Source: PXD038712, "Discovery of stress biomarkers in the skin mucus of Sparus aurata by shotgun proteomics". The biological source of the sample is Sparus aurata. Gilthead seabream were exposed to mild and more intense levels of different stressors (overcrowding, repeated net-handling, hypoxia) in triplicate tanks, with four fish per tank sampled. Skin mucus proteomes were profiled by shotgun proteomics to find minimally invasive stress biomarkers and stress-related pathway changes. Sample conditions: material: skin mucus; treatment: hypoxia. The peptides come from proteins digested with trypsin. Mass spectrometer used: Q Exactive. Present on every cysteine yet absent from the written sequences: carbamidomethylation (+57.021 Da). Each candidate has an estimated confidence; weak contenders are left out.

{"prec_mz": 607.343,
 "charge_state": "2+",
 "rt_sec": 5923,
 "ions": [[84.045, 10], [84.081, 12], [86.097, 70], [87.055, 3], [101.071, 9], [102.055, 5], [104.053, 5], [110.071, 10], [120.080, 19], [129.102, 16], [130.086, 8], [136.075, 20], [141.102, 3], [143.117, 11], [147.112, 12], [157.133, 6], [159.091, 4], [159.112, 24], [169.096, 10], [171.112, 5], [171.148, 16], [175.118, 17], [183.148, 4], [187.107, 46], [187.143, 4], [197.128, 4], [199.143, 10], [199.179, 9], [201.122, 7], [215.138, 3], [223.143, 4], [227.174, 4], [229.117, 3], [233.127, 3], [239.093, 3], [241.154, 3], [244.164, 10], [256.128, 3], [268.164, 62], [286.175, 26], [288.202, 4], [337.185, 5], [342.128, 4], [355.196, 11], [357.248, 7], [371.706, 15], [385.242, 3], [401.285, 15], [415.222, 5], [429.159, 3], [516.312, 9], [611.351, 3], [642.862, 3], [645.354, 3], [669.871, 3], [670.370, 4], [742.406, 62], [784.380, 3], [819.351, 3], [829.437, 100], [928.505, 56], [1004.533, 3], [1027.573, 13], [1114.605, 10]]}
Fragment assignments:
| m/z | ion |
|---|---|
| 829.44 | y7 |
| 86.10 | immonium L/I |
| 742.41 | y6 |
| 268.16 | b3-18 |
| 928.51 | y8 |
| 187.11 | b2 |
| 286.18 | b3 |
| 159.11 | a2 |
| 175.12 | y1 |
| 171.15 | int VV-28 |
| 401.29 | y3 |
| 371.71 | y6^2+ |
| 1027.57 | y9 |
| 199.14 | int VV |
| 169.10 | b2-18 |
| 84.05 | immonium E-18 |
| 1114.61 | y10 |
| 199.18 | int IL-28 |
| 516.31 | y4 |
| 201.12 | int DI-28 |
| 357.25 | a4 |
| 415.22 | y7^2+ |
| 102.06 | immonium E |
| 342.13 | int PED |
| 288.20 | y2 |
| 227.17 | int IL |
| 645.35 | y5 |
| 229.12 | int DI |
| 429.16 | int SPED |
| 385.24 | b4 |
Candidates, best first:
1) VSVVSPEDILR (99%)
Molecular formula: C53H92N14O18 | Monoisotopic mass: 1212.6714 Da | Intensity explained: 74% | Backbone bonds with an ion: 10 of 10 | Species: Sparus aurata | Measured neutral mass: 1212.671 Da | Residues the ladder does not order: none